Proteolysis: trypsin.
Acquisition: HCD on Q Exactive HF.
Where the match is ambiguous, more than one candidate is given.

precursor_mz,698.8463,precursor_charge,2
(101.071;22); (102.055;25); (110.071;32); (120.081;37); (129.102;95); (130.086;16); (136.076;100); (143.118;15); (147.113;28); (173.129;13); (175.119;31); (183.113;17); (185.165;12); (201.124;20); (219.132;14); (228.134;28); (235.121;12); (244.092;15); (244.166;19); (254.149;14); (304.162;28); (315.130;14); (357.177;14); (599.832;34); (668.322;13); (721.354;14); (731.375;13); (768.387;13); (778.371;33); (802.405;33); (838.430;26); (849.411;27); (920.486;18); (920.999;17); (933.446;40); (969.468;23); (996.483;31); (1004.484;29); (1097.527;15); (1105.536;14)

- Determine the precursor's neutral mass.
  1395.678 Da, calculated as (m/z − 1.00728) × 2.

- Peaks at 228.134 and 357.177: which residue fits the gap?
  Measured gap 129.043 versus residue mass 129.043: a match to glutamate (E).

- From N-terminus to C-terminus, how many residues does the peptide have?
  13 residues.

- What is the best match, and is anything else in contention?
  LNEAMGIADYATK 0.90

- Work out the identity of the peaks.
  y1 at 147.113 | y6 at 668.322 | y8 at 838.430 | y9 at 969.468 | b2 at 228.134 | b3 at 357.177 | y1-H2O at 129.102 | y1-NH3 at 130.086 | internal NEA at 315.130 | Imm-E at 102.055 | Imm-Y at 136.076

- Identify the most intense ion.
  Ion: Imm-Y. m/z: 136.076. Corresponds to the immonium ion of tyrosine.